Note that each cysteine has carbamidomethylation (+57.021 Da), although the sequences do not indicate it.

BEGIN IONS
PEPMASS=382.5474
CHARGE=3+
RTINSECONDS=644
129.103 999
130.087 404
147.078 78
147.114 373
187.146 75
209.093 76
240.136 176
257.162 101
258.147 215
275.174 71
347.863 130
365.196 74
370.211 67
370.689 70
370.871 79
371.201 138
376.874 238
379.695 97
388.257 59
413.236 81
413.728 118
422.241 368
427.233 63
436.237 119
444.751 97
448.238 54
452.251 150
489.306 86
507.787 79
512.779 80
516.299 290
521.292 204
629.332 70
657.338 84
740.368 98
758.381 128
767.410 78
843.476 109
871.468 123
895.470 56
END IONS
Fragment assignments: 147.11 [y1]; 275.17 [y2]; 388.26 [y3]; 489.31 [y4]; 452.25 [y7(2+)]; 516.30 [y8(2+)]; 657.34 [b5]; 758.38 [b6]; 379.70 [b6(2+)]; 871.47 [b7]; 436.24 [b7(2+)]; 129.10 [y1-18]; 130.09 [y1-17]; 257.16 [y2-18]; 258.15 [y2-17]; 365.20 [y6-18(2+)]; 507.79 [y8-17(2+)]; 740.37 [b6-18]; 370.69 [b6-18(2+)]; 427.23 [b7-18(2+)]; 843.48 [a7]; 376.87 [p-17(3+)]
Peptide: NKREETLQK
Assignment confidence: confident
PTMs: none; Theoretical neutral mass: 1144.6200 Da; Precursor mass error: +0.3 ppm; Intensity explained: 67%; Backbone bonds with an ion: 6 of 8; Taxon: Trichoplusia ni; Precursor neutral mass: 1144.620 Da; Order not shown by the fragments: R3-E5

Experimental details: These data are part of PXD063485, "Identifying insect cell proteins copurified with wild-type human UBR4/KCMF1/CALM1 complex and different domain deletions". The specimen is from Trichoplusia ni. Sample details: strain: High Five cells; material: purified recombinant human UBR4/KCMF1/CALM1 complex with copurified insect proteins; extract: HisTrap affinity and size-exclusion purification. Proteins were digested with trypsin. MS instrument: Orbitrap Exploris 480 | fragmentation: HCD.